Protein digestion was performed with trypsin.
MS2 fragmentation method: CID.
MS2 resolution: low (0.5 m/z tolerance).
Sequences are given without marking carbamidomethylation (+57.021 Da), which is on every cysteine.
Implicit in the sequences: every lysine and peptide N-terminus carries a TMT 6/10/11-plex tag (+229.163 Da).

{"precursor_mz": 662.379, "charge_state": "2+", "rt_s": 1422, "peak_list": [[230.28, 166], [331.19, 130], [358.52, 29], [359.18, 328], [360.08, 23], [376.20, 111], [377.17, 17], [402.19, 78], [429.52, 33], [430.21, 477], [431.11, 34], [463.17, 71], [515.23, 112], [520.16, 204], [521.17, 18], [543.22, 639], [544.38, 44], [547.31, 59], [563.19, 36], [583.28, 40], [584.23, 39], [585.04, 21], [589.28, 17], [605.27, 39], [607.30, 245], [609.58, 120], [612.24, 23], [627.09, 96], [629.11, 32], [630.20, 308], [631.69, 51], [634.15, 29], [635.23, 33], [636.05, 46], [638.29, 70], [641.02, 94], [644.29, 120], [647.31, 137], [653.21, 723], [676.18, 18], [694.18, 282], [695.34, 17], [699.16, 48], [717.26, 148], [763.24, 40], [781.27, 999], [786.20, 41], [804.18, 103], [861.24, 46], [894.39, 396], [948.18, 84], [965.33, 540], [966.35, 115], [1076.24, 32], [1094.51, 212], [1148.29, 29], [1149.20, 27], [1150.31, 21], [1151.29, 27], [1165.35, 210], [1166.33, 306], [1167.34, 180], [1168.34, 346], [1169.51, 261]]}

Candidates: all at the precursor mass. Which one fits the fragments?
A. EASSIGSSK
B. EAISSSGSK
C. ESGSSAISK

B, sequence EAISSSGSK. The b and y ions that match come to 10 for A, 16 for B and 7 for C.

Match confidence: very high
Fragment assignments: 376.20 (y1); 463.17 (y2); 520.16 (y3); 607.30 (y4); 694.18 (y5); 781.27 (y6); 894.39 (y7); 965.33 (y8); 359.18 (b1); 430.21 (b2); 543.22 (b3); 630.20 (b4); 717.26 (b5); 804.18 (b6); 861.24 (b7); 589.28 (y4-H2O); 676.18 (y5-H2O); 763.24 (y6-H2O); 612.24 (b4-H2O); 786.20 (b6-H2O); 331.19 (a1); 402.19 (a2); 515.23 (a3); 653.21 (parent-H2O++); 360.08 (b1 13C); 377.17 (y1 13C); 431.11 (b2 13C); 521.17 (y3 13C); 544.38 (b3 13C); 695.34 (y5 13C); 966.35 (y8 13C)